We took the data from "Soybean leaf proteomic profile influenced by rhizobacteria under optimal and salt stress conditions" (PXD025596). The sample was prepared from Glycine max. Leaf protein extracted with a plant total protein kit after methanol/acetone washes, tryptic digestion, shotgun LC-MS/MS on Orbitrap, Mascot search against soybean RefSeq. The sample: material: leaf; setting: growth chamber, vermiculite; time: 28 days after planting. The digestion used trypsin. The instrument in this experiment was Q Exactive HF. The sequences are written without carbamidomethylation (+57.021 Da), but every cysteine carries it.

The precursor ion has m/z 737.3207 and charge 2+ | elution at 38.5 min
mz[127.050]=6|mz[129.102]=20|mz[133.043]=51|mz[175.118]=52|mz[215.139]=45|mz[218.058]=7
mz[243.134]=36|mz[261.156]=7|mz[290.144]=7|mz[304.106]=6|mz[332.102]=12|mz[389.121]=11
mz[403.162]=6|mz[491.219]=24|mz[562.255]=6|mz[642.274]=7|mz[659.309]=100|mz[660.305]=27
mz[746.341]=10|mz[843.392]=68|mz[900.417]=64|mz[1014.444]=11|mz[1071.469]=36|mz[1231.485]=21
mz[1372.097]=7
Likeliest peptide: IECGNGPSPASNDR (confident)
Mods: only the fixed ones
Theoretical neutral mass: 1472.6314 Da
Bonds covered: 11 of 13
Source protein: Glycoside hydrolase family 19 catalytic domain-containing protein (LOC100799642, I1J8E1)
Residues: 232-245
Peak annotations:
| m/z | ion |
|---|---|
| 175.118 | y_1+ |
| 290.144 | y_2+ |
| 491.219 | y_4+ |
| 562.255 | y_5+ |
| 659.309 | y_6+ |
| 746.341 | y_7+ |
| 843.392 | y_8+ |
| 900.417 | y_9+ |
| 1014.444 | y_10+ |
| 1071.469 | y_11+ |
| 243.134 | b_2+ |
| 403.162 | b_3+ |
| 642.274 | y_6-NH3+ |
| 215.139 | a_2+ |
| 218.058 | CG internal |
| 332.102 | CGN internal |
| 389.121 | CGNG internal |
| 133.043 | imm C(cam) |